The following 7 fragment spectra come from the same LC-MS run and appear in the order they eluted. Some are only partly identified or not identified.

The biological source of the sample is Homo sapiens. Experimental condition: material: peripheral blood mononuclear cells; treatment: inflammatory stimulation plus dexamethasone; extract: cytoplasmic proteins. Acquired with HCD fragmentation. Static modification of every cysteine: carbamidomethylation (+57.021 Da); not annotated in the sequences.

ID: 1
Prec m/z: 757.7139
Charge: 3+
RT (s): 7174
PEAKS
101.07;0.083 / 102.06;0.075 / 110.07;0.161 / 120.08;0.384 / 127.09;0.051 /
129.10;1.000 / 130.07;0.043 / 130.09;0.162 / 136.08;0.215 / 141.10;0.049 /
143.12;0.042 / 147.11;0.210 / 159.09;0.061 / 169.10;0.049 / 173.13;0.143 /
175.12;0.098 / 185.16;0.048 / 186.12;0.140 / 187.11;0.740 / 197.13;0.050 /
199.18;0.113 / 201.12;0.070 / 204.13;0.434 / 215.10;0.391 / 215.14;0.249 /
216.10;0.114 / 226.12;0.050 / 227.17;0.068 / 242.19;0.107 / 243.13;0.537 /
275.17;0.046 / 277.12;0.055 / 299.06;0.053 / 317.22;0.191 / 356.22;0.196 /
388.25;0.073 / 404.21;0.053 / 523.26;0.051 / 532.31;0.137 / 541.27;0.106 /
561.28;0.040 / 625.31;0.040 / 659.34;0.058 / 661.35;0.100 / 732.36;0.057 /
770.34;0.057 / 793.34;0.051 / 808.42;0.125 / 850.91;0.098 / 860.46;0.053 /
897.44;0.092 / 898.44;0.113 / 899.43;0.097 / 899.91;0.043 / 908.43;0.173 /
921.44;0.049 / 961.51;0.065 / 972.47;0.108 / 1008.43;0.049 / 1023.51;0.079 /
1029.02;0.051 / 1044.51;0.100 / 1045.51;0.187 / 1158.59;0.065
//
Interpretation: DVLKDSGRDYVSQFEGSALGK
Est. probability: 99%
Order not fixed by the main ion series: D1-V2, S6-V11, S12-Q13, G16-S17
Interpreted peaks: 101.07 [immonium Q]; 102.06 [immonium E]; 120.08 [immonium F]; 129.10 [y1-H2O]; 130.09 [y1-NH3]; 136.08 [immonium Y]; 147.11 [y1]; 186.12 [y2-H2O]; 187.11 [a2]; 204.13 [y2]; 215.10 [b2]; 216.10 [internal-SQ]; 242.19 [internal-LK]; 277.12 [internal-FE]; 317.22 [y3]; 388.25 [y4]; 532.31 [y6]; 661.35 [y7]; 732.36 [b13++]; 808.42 [y8]; 850.91 [y16++]; 899.43 [y17-H2O++]; 899.91 [y17-NH3++]; 908.43 [y17++]; 972.47 [y18++]; 1023.51 [y10]; 1029.02 [y19++]

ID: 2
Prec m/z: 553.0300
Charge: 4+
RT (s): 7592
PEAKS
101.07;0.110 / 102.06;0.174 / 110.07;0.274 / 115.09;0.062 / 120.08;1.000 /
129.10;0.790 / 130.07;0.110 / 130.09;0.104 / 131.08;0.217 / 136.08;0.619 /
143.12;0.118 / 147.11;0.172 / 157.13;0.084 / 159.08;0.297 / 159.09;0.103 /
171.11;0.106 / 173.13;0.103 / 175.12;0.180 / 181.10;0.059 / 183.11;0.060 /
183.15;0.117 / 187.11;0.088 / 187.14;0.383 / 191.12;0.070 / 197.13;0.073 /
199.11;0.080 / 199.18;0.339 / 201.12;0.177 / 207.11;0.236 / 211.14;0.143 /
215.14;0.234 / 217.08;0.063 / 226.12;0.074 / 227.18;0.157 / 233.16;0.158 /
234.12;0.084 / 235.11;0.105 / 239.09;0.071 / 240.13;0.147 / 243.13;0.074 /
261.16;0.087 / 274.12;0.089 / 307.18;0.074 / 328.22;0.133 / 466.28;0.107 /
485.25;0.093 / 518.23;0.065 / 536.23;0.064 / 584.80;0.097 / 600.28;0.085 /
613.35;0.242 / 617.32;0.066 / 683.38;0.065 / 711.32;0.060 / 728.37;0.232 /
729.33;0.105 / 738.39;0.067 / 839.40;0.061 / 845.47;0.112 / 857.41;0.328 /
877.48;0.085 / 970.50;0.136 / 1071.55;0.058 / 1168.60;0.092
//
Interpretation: TGSFIEKYDPTIEDFYRK
Est. probability: 90%
Order not fixed by the main ion series: T1-G2, S3-D9, Y16-R17
Interpreted peaks: 102.06 [immonium E]; 120.08 [immonium F]; 129.10 [y1-H2O]; 130.09 [y1-NH3]; 131.08 [a2]; 136.08 [immonium Y]; 147.11 [y1]; 159.08 [b2]; 307.18 [y4++]; 466.28 [y3]; 584.80 [y9++]; 613.35 [y4]; 728.37 [y5]; 839.40 [y6-H2O]; 857.41 [y6]; 970.50 [y7]; 1071.55 [y8]; 1168.60 [y9]

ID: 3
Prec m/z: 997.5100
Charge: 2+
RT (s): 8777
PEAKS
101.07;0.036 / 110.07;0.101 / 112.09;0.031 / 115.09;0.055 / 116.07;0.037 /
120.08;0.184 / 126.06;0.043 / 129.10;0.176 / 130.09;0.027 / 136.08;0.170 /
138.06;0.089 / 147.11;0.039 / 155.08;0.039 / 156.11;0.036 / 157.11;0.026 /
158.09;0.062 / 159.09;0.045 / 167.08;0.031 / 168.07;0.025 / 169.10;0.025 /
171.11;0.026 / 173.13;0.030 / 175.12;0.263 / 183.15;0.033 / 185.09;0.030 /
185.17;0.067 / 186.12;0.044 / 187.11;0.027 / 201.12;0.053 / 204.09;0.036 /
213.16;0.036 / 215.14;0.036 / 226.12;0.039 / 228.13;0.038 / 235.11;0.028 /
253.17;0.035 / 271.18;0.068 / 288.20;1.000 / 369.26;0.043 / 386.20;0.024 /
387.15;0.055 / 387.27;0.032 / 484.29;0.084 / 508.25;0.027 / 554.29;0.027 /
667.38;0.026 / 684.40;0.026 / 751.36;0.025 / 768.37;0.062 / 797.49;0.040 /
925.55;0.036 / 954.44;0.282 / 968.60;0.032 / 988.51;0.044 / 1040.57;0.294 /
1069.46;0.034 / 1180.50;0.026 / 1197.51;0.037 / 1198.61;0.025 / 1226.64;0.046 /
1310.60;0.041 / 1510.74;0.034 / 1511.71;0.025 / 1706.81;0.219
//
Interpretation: VIRDSLLQDGEFSMDLR
Est. probability: 90%
Order not fixed by the main ion series: V1-I2, S5-L6, G10-E11, F12-D15
Interpreted peaks: 101.07 [immonium Q]; 112.09 [immonium R-NH3]; 120.08 [immonium F]; 157.11 [y1-H2O]; 158.09 [y1-NH3]; 173.13 [internal-SL-CO]; 175.12 [y1]; 185.17 [a2]; 201.12 [internal-SL]; 213.16 [b2]; 235.11 [internal-FS]; 271.18 [y2-NH3]; 288.20 [y2]; 369.26 [b3]; 386.20 [y3-NH3]; 484.29 [b4]; 554.29 [b5-NH3]; 667.38 [b6-NH3]; 684.40 [b6]; 768.37 [y6]; 797.49 [b7]; 925.55 [b8]; 954.44 [y8]; 988.51 [precursor-H2O++]; 1040.57 [b9]; 1069.46 [y9]; 1180.50 [y10-NH3]; 1197.51 [y10]; 1226.64 [b11]; 1310.60 [y11]; 1706.81 [b15]

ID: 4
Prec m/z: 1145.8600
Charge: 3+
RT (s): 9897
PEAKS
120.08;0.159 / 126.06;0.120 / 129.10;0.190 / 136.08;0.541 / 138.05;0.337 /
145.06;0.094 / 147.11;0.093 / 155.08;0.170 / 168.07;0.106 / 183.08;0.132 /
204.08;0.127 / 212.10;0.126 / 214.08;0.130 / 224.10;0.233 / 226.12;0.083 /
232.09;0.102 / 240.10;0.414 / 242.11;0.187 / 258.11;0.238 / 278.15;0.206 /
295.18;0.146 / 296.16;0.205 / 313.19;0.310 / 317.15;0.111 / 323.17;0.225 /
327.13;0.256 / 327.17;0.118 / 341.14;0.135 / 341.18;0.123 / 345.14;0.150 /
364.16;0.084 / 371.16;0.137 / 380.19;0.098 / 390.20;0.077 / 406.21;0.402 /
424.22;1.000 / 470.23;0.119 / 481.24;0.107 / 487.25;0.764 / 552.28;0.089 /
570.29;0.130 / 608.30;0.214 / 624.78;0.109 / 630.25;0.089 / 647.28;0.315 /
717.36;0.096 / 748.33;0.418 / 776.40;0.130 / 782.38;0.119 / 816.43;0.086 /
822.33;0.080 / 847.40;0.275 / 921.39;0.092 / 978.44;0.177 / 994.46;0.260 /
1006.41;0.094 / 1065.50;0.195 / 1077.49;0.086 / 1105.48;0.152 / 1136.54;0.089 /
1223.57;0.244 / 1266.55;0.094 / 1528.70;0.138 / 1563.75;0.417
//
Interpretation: [+42.0106]-ASGSPPTQPSPASDSGSGYVPGSVSAAFVTCPNEK
Est. probability: 90%
Order not fixed by the main ion series: A1-G3, P5-V20, P21-V24, N33-E34
Interpreted peaks: 120.08 [immonium F]; 129.10 [y1-H2O]; 136.08 [immonium Y]; 145.06 [internal-SG]; 147.11 [y1]; 155.08 [internal-PG]; 183.08 [b2-H2O]; 212.10 [internal-PN]; 214.08 [internal-SGS-H2O]; 224.10 [internal-GSP-H2O]; 226.12 [internal-QP]; 232.09 [internal-SGS]; 240.10 [b3-H2O]; 242.11 [internal-GSP]; 258.11 [b3]; 278.15 [internal-PPT-H2O]; 296.16 [internal-PPT]; 317.15 [a4]; 327.13 [b4-H2O]; 327.17 [internal-PTQ]; 341.14 [internal-PNE]; 341.18 [internal-VPGS]; 345.14 [b4]; 371.16 [internal-PASD]; 390.20 [y3]; 424.22 [internal-PPTQ]; 470.23 [y4-NH3]; 487.25 [y4]; 608.30 [internal-PPTQPS]; 630.25 [y5-NH3]; 647.28 [y5]; 748.33 [y6]; 782.38 [y15++]; 847.40 [y7]; 994.46 [y8]; 1065.50 [y9]; 1136.54 [y10]; 1223.57 [y11]; 1563.75 [y15]

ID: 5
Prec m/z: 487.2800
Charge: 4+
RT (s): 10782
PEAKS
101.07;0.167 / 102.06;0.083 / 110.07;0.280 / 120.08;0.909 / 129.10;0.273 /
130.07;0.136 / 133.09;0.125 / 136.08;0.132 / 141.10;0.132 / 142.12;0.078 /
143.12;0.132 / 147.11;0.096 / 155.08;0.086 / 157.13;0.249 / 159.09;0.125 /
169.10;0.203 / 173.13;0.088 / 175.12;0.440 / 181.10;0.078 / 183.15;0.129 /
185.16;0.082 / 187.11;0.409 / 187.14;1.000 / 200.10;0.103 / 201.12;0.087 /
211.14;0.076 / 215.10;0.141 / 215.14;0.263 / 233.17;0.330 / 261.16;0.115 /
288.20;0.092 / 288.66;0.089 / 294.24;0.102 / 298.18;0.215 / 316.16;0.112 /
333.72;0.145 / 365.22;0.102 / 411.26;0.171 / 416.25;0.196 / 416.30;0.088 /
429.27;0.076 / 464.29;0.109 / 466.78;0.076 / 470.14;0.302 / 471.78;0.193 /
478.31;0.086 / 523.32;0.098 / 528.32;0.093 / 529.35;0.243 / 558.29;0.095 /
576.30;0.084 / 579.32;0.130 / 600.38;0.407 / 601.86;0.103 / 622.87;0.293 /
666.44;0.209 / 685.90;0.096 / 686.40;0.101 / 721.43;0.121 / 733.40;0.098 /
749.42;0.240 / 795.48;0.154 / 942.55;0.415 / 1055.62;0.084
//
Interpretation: TITIM[+15.9949]PAFIFEHIIKR
Est. probability: 99%
Order not fixed by the main ion series: T1-I2, T3-I4, P6-A7, H12-I13, I14-K15
Interpreted peaks: 102.06 [immonium E]; 110.07 [immonium H]; 120.08 [immonium F]; 141.10 [internal-PA-CO]; 169.10 [internal-PA]; 175.12 [y1]; 187.14 [a2]; 215.14 [b2]; 233.17 [internal-FI-CO]; 261.16 [internal-FI]; 298.18 [b3-H2O]; 316.16 [internal-PAF]; 333.72 [y5++]; 411.26 [b4-H2O]; 416.30 [y3]; 429.27 [b4]; 471.78 [y7++]; 528.32 [y8++]; 558.29 [b5-H2O]; 576.30 [b5]; 601.86 [y9++]; 666.44 [y5]; 685.90 [y11++]; 686.40 [y11++ isotope]; 795.48 [y6]; 942.55 [y7]; 1055.62 [y8]

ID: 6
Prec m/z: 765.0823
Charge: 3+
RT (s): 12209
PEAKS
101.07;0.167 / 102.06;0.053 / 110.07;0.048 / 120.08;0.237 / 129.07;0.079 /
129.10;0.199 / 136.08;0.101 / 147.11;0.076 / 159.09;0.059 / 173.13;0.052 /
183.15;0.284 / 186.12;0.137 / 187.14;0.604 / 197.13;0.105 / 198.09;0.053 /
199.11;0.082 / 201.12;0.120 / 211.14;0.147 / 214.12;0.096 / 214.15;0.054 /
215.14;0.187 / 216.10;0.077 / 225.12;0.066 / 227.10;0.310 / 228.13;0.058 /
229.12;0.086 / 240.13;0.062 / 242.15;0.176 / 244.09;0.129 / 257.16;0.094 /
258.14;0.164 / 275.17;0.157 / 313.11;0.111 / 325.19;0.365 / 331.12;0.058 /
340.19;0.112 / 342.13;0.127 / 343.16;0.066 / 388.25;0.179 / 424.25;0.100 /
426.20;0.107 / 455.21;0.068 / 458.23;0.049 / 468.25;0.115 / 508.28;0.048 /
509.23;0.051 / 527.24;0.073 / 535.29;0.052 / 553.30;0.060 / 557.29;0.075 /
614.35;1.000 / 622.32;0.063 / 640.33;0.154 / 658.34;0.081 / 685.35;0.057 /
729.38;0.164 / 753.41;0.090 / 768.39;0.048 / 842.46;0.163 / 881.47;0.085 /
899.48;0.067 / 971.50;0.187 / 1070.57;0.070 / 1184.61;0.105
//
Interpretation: TIN[+0.9840]QSLLQPLNVEIDPEIQK
Est. probability: 50%
Alternative assignments: TINQ[+0.9840]SLLQPLNVEIDPEIQK - 50%
Interpreted peaks (top candidate): 101.07 [immonium Q]; 102.06 [immonium E]; 129.10 [y1-H2O]; 147.11 [y1]; 173.13 [internal-SL-CO]; 183.15 [internal-PL-CO]; 186.12 [internal-NV-CO]; 187.14 [a2]; 197.13 [b2-H2O]; 198.09 [internal-QS-H2O]; 199.11 [internal-PE-CO]; 201.12 [internal-SL]; 211.14 [internal-PL]; 214.12 [internal-NV]; 214.15 [internal-LQ-CO]; 215.14 [b2]; 216.10 [internal-QS]; 227.10 [internal-PE]; 228.13 [internal-LN]; 229.12 [internal-IN[+0.9840]]; 242.15 [internal-LQ]; 244.09 [internal-N[+0.9840]Q]; 257.16 [y2-H2O]; 258.14 [y2-NH3]; 275.17 [y2]; 313.11 [internal-N[+0.9840]QS-H2O]; 325.19 [internal-PLN]; 331.12 [internal-N[+0.9840]QS]; 340.19 [internal-PEI]; 342.13 [internal-DPE]; 388.25 [y3]; 424.25 [internal-PLNV]; 455.21 [internal-EIDP]; 458.23 [b4]; 468.25 [internal-PEIQ]; 527.24 [b5-H2O]; 553.30 [internal-PLNVE]; 614.35 [y5]; 640.33 [b6-H2O]; 658.34 [b6]; 729.38 [y6]; 753.41 [b7-H2O]; 842.46 [y7]; 881.47 [b8-H2O]; 899.48 [b8]; 971.50 [y8]; 1070.57 [y9]; 1184.61 [y10]

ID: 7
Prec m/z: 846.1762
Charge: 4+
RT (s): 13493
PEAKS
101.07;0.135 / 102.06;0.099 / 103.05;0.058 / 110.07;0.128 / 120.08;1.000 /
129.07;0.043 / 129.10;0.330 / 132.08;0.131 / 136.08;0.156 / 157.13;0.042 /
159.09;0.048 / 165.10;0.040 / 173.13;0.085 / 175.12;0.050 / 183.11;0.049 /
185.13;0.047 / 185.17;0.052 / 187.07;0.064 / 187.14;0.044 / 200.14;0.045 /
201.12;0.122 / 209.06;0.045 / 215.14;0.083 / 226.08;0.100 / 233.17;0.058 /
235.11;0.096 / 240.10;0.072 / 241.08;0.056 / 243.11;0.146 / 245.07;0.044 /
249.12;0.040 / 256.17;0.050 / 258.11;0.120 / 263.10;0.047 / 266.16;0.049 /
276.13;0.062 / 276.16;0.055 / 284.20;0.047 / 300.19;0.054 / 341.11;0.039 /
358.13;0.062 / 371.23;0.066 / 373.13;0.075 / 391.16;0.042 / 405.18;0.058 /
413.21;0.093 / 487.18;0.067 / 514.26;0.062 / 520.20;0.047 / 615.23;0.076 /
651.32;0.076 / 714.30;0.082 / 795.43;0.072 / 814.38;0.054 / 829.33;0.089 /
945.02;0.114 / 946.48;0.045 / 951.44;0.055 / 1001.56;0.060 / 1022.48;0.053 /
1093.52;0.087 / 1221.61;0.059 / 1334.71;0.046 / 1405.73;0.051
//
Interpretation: NQDEQVDFQEFISLVAIALKAAHYHTHKE
Est. probability: 99%
Order not fixed by the main ion series: N1-Q2, F8-F11, S13-V15, A16-I17, K28-E29
Interpreted peaks: 101.07 [immonium Q]; 102.06 [immonium E]; 110.07 [immonium H]; 120.08 [immonium F]; 136.08 [immonium Y]; 157.13 [internal-AI-CO]; 173.13 [internal-IS-CO]; 183.11 [internal-IS-H2O]; 185.13 [internal-AI]; 200.14 [internal-KA]; 201.12 [internal-IS]; 226.08 [b2-NH3]; 235.11 [internal-DF-CO]; 240.10 [internal-EQ-H2O]; 243.11 [b2]; 245.07 [internal-DE]; 249.12 [y4-NH3++]; 256.17 [internal-AIA]; 258.11 [internal-EQ]; 263.10 [internal-DF]; 266.16 [internal-HK]; 276.13 [internal-FQ]; 276.16 [y2]; 284.20 [internal-LVA]; 300.19 [internal-SLV]; 341.11 [b3-NH3]; 358.13 [b3]; 371.23 [internal-SLVA]; 373.13 [internal-QDE]; 391.16 [internal-DFQ]; 405.18 [internal-FQE]; 413.21 [y3]; 487.18 [b4]; 514.26 [y4]; 520.20 [internal-DFQE]; 615.23 [b5]; 651.32 [y5]; 714.30 [b6]; 795.43 [y14++]; 814.38 [y6]; 829.33 [b7]; 945.02 [y17++]; 951.44 [y7]; 1001.56 [y18++]; 1022.48 [y8]; 1093.52 [y9]; 1221.61 [y10]; 1334.71 [y11]; 1405.73 [y12]